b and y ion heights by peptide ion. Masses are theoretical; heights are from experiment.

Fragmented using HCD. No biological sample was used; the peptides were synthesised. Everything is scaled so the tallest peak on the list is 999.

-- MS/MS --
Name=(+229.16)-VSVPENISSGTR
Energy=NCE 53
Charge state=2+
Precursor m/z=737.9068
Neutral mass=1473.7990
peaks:
175.119, 549 "y1+"
276.167, 60 "y2+"
329.239, 919 "b1+"
333.188, 70 "y3+"
416.271, 999 "b2+"
420.220, 70 "y4+"
507.252, 40 "y5+"
515.339, 370 "b3+"
620.336, 20 "y6+"
734.379, 40 "y7+"
741.434, 70 "b5+"
855.477, 40 "b6+"
960.474, 30 "y9+"

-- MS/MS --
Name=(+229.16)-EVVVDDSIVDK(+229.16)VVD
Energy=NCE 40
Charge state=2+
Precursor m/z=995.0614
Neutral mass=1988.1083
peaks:
359.213, 999 "b1+"
458.281, 859 "b2+"
557.350, 619 "b3+"
656.418, 190 "b4+"
689.440, 340 "y4+"
771.445, 240 "b5+"
804.466, 110 "y5+"
829.474, 150 "b11++"
879.008, 50 "b12++"
886.472, 300 "b6+"
903.535, 100 "y6+"
928.543, 20 "b13++"
973.504, 250 "b7+"
1016.619, 30 "y7+"
1086.588, 80 "b8+"
1103.651, 50 "y8+"
1185.656, 60 "b9+"
1218.678, 40 "y9+"
1300.683, 130 "b10+"
1333.705, 20 "y10+"
1432.773, 30 "y11+"

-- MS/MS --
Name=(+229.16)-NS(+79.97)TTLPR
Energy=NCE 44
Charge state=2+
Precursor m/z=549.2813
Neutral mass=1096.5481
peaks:
175.119, 999 "y1+"
272.172, 969 "y2+"
344.213, 460 "b1+"
385.256, 200 "y3+"
486.303, 240 "y4+"
587.351, 320 "y5+"

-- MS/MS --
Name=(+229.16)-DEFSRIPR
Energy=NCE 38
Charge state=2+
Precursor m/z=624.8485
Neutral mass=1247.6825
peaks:
175.119, 829 "y1+"
271.182, 60 "y4++"
272.172, 619 "y2+"
345.197, 539 "b1+"
385.256, 240 "y3+"
388.232, 100 "y6++"
432.724, 609 "b5++"
452.754, 999 "y7++"
474.240, 370 "b2+"
489.266, 120 "b6++"
537.793, 350 "b7++"
541.357, 60 "y4+"
621.308, 230 "b3+"
708.340, 110 "b4+"
775.457, 90 "y6+"
864.441, 220 "b5+"
904.500, 290 "y7+"
977.525, 90 "b6+"

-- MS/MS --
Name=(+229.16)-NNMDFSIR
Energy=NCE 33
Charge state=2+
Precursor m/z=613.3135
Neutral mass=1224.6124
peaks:
175.119, 659 "y1+"
288.203, 70 "y2+"
344.213, 160 "b1+"
375.235, 30 "y3+"
458.256, 140 "b2+"
522.303, 999 "y4+"
589.297, 120 "b3+"
637.330, 40 "y5+"
704.323, 939 "b4+"
768.371, 50 "y6+"
851.392, 150 "b5+"
882.414, 70 "y7+"
938.424, 280 "b6+"
1051.508, 100 "b7+"

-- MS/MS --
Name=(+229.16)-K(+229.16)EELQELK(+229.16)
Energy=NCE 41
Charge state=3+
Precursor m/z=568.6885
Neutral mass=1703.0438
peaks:
294.218, 120 "b1++"
358.739, 330 "b2++"
376.276, 999 "y1+"
423.260, 919 "b3++"
479.802, 300 "b4++"
489.360, 569 "y2+"
543.832, 490 "b5++"
587.428, 100 "b1+"
608.353, 529 "b6++"
618.402, 360 "y3+"
664.895, 110 "b7++"
716.471, 90 "b2+"
746.461, 240 "y4+"
845.513, 180 "b3+"
859.545, 170 "y5+"
958.597, 120 "b4+"
988.588, 80 "y6+"
1086.656, 110 "b5+"
1117.630, 110 "y7+"
1215.698, 110 "b6+"
1328.783, 40 "b7+"

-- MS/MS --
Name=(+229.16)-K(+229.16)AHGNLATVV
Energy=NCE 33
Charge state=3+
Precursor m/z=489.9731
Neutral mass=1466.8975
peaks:
118.086, 161 "y1+"
217.155, 161 "y2+"
398.266, 71 "b3++"
426.776, 54 "b4++"
483.798, 660 "b5++"
540.340, 606 "b6++"
575.858, 999 "b7++"
626.382, 803 "b8++"
675.917, 71 "b9++"

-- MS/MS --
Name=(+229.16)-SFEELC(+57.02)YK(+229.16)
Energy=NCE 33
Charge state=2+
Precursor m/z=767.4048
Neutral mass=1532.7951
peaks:
317.202, 659 "b1+"
376.276, 799 "y1+"
464.271, 350 "b2+"
539.339, 639 "y2+"
593.313, 739 "b3+"
699.370, 859 "y3+"
722.356, 999 "b4+"
812.454, 609 "y4+"
835.440, 579 "b5+"
941.496, 340 "y5+"
995.471, 360 "b6+"
1070.539, 260 "y6+"
1158.534, 160 "b7+"
1217.607, 240 "y7+"

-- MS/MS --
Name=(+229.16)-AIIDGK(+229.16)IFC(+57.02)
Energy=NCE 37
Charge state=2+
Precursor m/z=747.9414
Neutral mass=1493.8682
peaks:
179.048, 90 "y1+"
301.207, 999 "b1+"
326.117, 80 "y2+"
414.291, 859 "b2+"
439.201, 20 "y3+"
527.375, 300 "b3+"
528.845, 689 "b6++"
585.387, 659 "b7++"
642.402, 979 "b4+"
658.921, 410 "b8++"
699.424, 60 "b5+"
796.459, 70 "y4+"
853.480, 759 "y5+"
968.507, 280 "y6+"
1056.682, 30 "b6+"
1081.591, 290 "y7+"
1194.675, 200 "y8+"

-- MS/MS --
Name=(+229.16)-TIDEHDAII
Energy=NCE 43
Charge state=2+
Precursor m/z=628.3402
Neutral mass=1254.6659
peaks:
245.186, 10 "y2+"
331.218, 60 "b1+"
413.219, 310 "b5++"
444.302, 50 "b2+"
470.732, 999 "b6++"
506.251, 70 "b7++"
559.329, 460 "b3+"
688.371, 480 "b4+"
940.457, 20 "b6+"

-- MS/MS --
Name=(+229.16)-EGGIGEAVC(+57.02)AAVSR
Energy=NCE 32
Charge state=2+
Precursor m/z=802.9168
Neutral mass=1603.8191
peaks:
175.119, 719 "y1+"
262.151, 190 "y2+"
359.213, 989 "b1+"
361.219, 120 "y3+"
416.234, 290 "b2+"
432.257, 140 "y4+"
473.256, 539 "b3+"
503.294, 190 "y5+"
586.340, 579 "b4+"
643.361, 240 "b5+"
663.324, 260 "y6+"
762.393, 200 "y7+"
772.404, 899 "b6+"
833.430, 719 "y8+"
843.441, 939 "b7+"
942.509, 729 "b8+"
962.472, 150 "y9+"
1019.494, 789 "y10+"
1102.540, 230 "b9+"
1132.578, 170 "y11+"
1173.577, 240 "b10+"
1189.599, 240 "y12+"
1244.614, 410 "b11+"
1246.621, 999 "y13+"
1343.683, 170 "b12+"
1430.715, 230 "b13+"

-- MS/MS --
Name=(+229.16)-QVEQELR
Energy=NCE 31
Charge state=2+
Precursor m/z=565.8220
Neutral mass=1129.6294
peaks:
175.119, 350 "y1+"
288.203, 959 "y2+"
358.229, 190 "b1+"
417.246, 20 "y3+"
457.297, 140 "b2+"
545.304, 150 "y4+"
586.340, 310 "b3+"
674.347, 80 "y5+"
714.398, 200 "b4+"
773.415, 150 "y6+"
843.441, 999 "b5+"
956.525, 210 "b6+"

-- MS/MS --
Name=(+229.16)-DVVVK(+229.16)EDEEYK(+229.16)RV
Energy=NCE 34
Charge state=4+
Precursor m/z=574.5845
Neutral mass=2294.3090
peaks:
118.086, 10 "y1+"
274.187, 20 "y2+"
345.197, 170 "b1+"
397.758, 240 "y4++"
444.266, 150 "b2+"
462.279, 270 "y5++"
500.334, 170 "b5++"
526.801, 819 "y6++"
543.334, 200 "b3+"
551.979, 40 "y9+++"
564.855, 190 "b6++"
584.314, 150 "y7++"
585.001, 60 "y10+++"
618.024, 130 "y11+++"
622.369, 999 "b7++"
642.402, 70 "b4+"
648.835, 20 "y8++"
651.047, 210 "y12+++"
674.717, 180 "b11+++"
686.890, 280 "b8++"
751.411, 230 "b9++"
1052.594, 20 "y6+"
1089.622, 30 "b12++"